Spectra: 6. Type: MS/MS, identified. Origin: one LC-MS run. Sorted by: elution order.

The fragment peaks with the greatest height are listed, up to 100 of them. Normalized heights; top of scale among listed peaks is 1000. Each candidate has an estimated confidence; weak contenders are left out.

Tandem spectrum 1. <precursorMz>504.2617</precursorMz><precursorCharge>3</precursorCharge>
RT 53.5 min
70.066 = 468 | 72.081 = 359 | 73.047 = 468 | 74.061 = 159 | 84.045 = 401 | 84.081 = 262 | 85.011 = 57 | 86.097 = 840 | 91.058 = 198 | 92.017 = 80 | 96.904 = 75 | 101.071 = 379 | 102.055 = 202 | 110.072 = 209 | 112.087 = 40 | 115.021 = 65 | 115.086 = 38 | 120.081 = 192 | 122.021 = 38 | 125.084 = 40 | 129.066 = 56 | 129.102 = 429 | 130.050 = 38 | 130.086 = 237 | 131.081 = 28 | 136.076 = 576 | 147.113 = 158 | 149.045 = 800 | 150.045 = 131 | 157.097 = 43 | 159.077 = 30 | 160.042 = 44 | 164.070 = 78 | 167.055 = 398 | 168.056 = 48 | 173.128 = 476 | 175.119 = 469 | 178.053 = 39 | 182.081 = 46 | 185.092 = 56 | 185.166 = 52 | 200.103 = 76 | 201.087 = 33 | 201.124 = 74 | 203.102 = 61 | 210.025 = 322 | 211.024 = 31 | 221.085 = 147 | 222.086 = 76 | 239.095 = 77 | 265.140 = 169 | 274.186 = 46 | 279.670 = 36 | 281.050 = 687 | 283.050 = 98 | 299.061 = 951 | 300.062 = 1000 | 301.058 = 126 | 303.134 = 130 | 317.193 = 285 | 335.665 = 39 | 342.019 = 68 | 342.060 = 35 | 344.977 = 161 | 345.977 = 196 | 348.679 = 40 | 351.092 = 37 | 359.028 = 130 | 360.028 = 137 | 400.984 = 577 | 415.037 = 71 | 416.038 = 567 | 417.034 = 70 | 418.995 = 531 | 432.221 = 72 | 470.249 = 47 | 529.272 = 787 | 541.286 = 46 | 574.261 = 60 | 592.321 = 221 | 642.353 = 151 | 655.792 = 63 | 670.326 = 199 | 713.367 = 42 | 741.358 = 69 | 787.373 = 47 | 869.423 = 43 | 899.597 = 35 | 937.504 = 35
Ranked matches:
1. QRGQAEAQLPDAAR (prob. 99%)
Bond coverage: 9 of 13
Neutral mass: 1509.763 Da
Ion assignments:
immonium P	70.066
immonium E-H2O	84.045
immonium L/I	86.097
a(1)	101.071
immonium E	102.055
immonium R-NH3	112.087
y(1)	175.119
y(5)^2+	265.140
y(3)	317.193
b(6)^2+	335.665
y(4)	432.221
b(4)	470.249
y(5)	529.272
b(5)	541.286
y(6)	642.353
b(6)	670.326
a(7)	713.367
b(7)	741.358
b(8)	869.423

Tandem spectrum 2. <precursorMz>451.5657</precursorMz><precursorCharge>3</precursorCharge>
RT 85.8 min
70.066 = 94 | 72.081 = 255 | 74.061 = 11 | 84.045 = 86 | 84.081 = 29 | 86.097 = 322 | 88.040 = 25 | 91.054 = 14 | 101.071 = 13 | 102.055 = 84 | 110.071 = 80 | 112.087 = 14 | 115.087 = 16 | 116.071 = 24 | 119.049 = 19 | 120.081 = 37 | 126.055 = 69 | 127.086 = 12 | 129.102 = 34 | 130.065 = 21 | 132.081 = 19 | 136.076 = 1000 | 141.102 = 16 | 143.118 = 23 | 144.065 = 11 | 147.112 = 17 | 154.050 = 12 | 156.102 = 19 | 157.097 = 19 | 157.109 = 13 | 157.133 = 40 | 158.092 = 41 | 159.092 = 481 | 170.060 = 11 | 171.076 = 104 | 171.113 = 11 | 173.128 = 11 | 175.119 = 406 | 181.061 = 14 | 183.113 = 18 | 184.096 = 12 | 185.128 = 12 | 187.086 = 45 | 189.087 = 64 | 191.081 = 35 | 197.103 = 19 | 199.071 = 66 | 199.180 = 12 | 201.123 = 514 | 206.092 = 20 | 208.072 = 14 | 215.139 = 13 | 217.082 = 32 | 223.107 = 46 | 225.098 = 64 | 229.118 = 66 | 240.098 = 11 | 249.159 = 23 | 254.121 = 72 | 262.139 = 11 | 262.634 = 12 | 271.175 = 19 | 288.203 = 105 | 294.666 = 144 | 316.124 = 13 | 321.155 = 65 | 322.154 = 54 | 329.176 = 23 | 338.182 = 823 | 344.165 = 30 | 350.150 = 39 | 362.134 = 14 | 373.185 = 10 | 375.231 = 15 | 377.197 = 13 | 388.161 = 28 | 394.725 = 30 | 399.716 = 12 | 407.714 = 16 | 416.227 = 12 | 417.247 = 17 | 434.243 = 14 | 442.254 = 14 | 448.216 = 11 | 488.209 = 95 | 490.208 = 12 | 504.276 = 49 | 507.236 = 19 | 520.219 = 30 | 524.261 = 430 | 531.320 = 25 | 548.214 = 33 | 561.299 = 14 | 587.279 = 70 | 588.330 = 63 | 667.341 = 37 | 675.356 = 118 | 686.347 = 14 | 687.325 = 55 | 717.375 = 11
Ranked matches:
1. DRTDVVYSEIR (prob. 98%)
Bond coverage: 8 of 10
Neutral mass: 1351.675 Da
Ion assignments:
immonium V	72.081
immonium T	74.061
immonium E-H2O	84.045
immonium L/I	86.097
a(1)	88.040
immonium E	102.055
immonium R-NH3	112.087
immonium Y	136.076
y(1)-H2O	157.109
y(1)-NH3	158.092
y(1)	175.119
y(2)-NH3	271.175
y(2)	288.203
b(3)	373.185
y(3)	417.247
b(4)	488.209
y(4)	504.276
b(5)	587.279
y(5)	667.341
b(6)	686.347

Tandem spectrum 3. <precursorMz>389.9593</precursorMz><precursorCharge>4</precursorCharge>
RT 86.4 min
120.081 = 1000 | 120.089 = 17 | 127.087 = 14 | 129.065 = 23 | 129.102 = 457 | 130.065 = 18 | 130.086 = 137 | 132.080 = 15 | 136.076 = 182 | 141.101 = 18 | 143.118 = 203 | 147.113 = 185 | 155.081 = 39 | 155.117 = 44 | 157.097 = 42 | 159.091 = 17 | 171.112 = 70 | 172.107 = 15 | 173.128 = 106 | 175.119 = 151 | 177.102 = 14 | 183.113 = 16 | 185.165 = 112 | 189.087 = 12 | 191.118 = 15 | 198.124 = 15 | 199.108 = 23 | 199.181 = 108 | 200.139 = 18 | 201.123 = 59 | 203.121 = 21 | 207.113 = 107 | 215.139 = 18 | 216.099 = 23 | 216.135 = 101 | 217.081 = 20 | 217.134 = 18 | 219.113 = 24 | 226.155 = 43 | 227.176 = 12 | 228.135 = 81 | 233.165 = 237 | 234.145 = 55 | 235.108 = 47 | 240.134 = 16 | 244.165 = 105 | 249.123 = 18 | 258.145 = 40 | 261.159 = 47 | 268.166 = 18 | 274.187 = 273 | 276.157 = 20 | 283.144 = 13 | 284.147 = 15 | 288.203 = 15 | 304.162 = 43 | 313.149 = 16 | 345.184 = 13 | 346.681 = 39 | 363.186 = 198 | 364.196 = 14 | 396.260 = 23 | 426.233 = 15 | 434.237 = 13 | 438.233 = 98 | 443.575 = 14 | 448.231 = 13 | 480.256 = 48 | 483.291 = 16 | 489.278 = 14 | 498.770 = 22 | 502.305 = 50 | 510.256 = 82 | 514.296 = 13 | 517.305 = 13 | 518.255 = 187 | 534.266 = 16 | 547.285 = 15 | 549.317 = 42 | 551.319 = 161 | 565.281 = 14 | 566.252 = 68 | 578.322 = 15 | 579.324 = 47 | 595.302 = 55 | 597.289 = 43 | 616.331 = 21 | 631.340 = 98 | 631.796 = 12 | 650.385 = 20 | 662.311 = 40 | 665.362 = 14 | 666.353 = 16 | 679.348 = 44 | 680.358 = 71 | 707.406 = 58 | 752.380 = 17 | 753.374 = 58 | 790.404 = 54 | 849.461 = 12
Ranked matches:
1. SKFAMKPGLSFSEK (prob. 99%)
Bond coverage: 8 of 13
Neutral mass: 1555.808 Da
Ion assignments:
immonium F	120.081
y(1)-H2O	129.102
y(1)-NH3	130.086
y(1)	147.113
b(2)-H2O	198.124
b(2)-NH3	199.108
b(2)	216.135
y(2)-H2O	258.145
internal PGL	268.166
y(2)	276.157
b(5)^2+	283.144
y(6)-H2O^2+	346.681
y(3)	363.186
internal KPGL	396.260
b(4)	434.237
y(4)	510.256
b(5)	565.281
y(5)	597.289

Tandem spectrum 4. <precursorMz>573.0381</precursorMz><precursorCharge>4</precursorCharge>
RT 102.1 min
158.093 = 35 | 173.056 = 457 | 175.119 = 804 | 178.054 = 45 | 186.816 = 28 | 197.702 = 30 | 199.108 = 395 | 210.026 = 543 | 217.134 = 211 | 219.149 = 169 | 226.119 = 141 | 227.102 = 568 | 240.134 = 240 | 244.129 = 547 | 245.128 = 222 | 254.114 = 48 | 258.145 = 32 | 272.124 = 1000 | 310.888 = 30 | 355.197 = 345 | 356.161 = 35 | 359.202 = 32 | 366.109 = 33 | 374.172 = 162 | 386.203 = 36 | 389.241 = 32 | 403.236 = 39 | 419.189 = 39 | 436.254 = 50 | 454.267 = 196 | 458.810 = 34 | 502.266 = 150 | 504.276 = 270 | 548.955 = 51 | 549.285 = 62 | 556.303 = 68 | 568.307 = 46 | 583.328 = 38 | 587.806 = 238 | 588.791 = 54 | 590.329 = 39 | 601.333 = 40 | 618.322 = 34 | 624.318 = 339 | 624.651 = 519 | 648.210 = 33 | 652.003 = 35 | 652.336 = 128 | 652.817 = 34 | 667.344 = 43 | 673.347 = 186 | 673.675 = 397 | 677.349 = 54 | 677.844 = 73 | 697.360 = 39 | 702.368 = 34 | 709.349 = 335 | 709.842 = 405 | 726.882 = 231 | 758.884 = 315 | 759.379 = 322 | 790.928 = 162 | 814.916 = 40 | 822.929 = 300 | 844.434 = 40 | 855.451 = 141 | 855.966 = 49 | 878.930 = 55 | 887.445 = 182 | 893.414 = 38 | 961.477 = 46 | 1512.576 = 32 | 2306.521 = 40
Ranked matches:
1. DGVFPEKVNEGRPM(ox)VNTIDR (prob. 99%)
Bond coverage: 16 of 19
Neutral mass: 2288.123 Da
Ion assignments:
y(1)-NH3	158.093
b(2)	173.056
y(1)	175.119
internal PE-CO	199.108
internal FP-CO	217.134
internal PE	227.102
internal EK-H2O	240.134
a(3)	244.129
internal FP	245.128
b(3)-H2O	254.114
internal EK	258.145
b(3)	272.124
internal PEK	355.197
internal FPE-H2O	356.161
y(6)^2+	359.202
internal FPE	374.172
y(3)-NH3	386.203
y(3)	403.236
b(4)	419.189
internal PEKV	454.267
internal FPEK	502.266
y(4)	504.276
y(14)^3+	548.955
y(14)^3+ 13C	549.285
internal PEKVN	568.307
y(10)^2+	587.806
y(5)	618.322
y(16)^3+	624.318
y(16)^3+ 13C	624.651
y(11)^2+	652.336
b(18)^3+	667.344
y(17)^3+	673.347
y(12)-CH4SO^2+	677.349
y(12)^2+	709.349
y(13)-CH4SO^2+	726.882
y(13)^2+	758.884
y(14)-CH4SO^2+	790.928
y(14)^2+	822.929
y(15)-CH4SO^2+	855.451
y(15)-NH3^2+	878.930
y(15)^2+	887.445
y(8)	961.477

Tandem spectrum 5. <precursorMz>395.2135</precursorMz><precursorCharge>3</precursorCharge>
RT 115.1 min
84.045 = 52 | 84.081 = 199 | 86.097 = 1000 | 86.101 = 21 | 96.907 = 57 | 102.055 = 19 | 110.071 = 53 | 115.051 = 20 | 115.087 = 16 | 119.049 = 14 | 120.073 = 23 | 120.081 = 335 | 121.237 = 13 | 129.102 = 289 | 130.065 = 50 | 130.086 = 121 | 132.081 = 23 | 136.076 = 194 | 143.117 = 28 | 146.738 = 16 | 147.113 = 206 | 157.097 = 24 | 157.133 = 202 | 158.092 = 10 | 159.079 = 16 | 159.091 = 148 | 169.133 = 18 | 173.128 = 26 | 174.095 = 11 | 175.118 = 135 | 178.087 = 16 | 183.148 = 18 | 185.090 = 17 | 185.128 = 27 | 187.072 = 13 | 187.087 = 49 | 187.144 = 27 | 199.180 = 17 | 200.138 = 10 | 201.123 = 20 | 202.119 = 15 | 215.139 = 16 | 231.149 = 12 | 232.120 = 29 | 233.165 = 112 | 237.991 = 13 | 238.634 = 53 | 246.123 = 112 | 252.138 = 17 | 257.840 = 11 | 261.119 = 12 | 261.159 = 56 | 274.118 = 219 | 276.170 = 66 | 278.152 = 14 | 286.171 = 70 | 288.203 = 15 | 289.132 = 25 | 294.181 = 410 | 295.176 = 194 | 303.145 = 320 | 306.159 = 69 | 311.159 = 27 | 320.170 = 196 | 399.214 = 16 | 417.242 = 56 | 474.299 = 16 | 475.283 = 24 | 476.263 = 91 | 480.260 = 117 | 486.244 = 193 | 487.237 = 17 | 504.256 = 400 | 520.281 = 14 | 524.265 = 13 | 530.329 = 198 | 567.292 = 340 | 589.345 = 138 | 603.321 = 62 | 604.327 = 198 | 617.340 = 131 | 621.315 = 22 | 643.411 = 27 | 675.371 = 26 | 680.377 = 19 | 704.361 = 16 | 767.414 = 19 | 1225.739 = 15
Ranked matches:
1. YRPSLSWFK (prob. 99%)
Bond coverage: 7 of 8
Protein: Photosystem I P700 chlorophyll a apoprotein A2 (psaB, K9VGE0)
Neutral mass: 1182.619 Da
Ion assignments:
immonium K-NH3	84.081
immonium L/I	86.097
immonium F	120.081
y(1)-H2O	129.102
y(1)-NH3	130.086
immonium Y	136.076
y(1)	147.113
internal PS-CO	157.097
immonium W	159.091
internal SL-CO	173.128
internal PS	185.090
internal SL	201.123
y(3)-NH3^2+	232.120
internal SW-CO	246.123
internal SW	274.118
y(2)-H2O	276.170
y(2)	294.181
b(2)-NH3	303.145
b(2)	320.170
b(3)-H2O	399.214
a(4)	476.263
y(3)	480.260
b(4)-H2O	486.244
b(4)	504.256
y(4)	567.292
a(5)	589.345
b(5)	617.340
y(5)	680.377
y(6)	767.414

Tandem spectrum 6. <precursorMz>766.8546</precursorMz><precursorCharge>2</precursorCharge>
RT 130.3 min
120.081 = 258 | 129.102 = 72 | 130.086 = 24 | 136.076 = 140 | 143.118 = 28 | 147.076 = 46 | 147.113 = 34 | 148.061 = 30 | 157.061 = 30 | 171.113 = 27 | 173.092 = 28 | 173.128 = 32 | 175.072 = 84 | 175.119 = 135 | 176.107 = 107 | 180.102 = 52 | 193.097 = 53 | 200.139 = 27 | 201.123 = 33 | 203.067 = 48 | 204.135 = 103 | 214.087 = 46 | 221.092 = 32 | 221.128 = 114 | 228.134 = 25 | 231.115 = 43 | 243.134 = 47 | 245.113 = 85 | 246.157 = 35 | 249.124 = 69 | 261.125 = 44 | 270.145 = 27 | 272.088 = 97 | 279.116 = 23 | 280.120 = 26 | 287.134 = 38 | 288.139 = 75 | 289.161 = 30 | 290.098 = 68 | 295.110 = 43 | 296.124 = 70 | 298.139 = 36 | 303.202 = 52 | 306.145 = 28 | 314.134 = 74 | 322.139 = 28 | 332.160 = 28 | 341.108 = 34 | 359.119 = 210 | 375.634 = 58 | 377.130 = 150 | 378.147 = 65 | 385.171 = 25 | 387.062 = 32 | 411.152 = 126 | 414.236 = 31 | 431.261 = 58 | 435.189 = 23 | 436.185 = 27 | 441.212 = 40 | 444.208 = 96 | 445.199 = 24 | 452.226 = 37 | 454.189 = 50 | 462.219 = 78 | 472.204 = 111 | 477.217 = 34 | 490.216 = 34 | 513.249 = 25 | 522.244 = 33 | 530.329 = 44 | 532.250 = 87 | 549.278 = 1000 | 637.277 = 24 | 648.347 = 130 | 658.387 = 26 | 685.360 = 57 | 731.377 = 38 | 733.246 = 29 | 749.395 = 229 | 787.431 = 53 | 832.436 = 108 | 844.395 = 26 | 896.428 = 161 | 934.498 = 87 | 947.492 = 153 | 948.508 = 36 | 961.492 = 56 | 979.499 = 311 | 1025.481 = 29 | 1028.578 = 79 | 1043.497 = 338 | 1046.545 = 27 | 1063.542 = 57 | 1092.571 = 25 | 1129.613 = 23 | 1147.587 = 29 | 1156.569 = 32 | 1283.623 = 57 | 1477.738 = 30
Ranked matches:
1. SSDSIFM(ox)TVPYNR (prob. 99%)
Bond coverage: 11 of 12
Neutral mass: 1531.695 Da
Ion assignments:
immonium F	120.081
immonium Y	136.076
a(2)	147.076
b(2)-H2O	157.061
internal SI-CO	173.128
b(2)	175.072
y(1)	175.119
internal SI	201.123
internal SD	203.067
internal PY	261.125
b(3)-H2O	272.088
y(2)	289.161
b(3)	290.098
internal FM(ox)	295.110
b(4)-H2O	359.119
b(4)	377.130
y(3)	452.226
a(5)	462.219
b(5)-H2O	472.204
b(5)	490.216
y(8)-H2O^2+	513.249
y(4)-NH3	532.250
y(4)	549.278
b(6)	637.277
y(5)	648.347
y(6)-H2O	731.377
y(6)	749.395
y(7)-CH4SO	832.436
y(7)	896.428
y(8)-CH4SO	979.499
y(8)-H2O	1025.481
y(8)	1043.497

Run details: The sample analysed here came from Phormidium sp. OSCR. Sample details: material: cell pellet; treatment: 13C-bicarbonate (2% 13C); setting: stirred photobioreactor, 16:8 h light:dark. Proteolytic enzyme: trypsin. Acquired on Q Exactive with HCD.